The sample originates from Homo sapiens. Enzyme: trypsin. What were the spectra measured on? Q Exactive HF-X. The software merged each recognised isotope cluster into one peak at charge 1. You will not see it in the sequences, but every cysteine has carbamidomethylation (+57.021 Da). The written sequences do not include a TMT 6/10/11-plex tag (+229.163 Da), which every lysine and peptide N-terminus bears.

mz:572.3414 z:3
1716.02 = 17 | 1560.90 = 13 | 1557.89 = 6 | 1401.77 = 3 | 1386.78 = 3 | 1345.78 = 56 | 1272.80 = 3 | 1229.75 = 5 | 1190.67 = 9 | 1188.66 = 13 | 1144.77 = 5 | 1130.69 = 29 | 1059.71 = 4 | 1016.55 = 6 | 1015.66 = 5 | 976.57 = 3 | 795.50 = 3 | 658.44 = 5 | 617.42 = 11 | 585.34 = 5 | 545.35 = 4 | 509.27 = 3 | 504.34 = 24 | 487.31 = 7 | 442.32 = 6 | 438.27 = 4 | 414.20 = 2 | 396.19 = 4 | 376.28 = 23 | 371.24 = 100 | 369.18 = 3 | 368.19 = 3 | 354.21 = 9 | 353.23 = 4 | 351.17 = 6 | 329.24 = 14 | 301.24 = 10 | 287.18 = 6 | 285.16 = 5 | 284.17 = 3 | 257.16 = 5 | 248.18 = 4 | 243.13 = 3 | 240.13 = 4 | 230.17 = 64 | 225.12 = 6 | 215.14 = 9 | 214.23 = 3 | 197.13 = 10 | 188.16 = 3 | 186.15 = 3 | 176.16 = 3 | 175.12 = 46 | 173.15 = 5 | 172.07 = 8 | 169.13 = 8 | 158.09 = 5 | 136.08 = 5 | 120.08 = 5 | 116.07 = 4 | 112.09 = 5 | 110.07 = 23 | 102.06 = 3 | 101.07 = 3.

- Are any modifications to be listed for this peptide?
  No, none to report.

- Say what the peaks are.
  - 175.12: y1
- 371.24: y3
- 585.34: y5
- 1386.78: y10
- 329.24: b1
- 442.32: b2
- 1015.66: b5
- 1130.69: b6
- 1229.75: b7
- 158.09: y1-17
- 257.16: y2-17
- 353.23: y3-18
- 354.21: y3-17
- 301.24: a1
- 102.06: imm. E
- 112.09: imm. R-17
- 230.17: cleaved tag

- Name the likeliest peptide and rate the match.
  VLSEKDVDPVR, probability 0.99

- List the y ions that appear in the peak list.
  y1, y3, y5 and y10.

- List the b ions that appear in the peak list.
  b1, b2, b5, b6 and b7.

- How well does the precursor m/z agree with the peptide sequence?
  The error is -0.4 ppm, given a calculated m/z of 572.3416.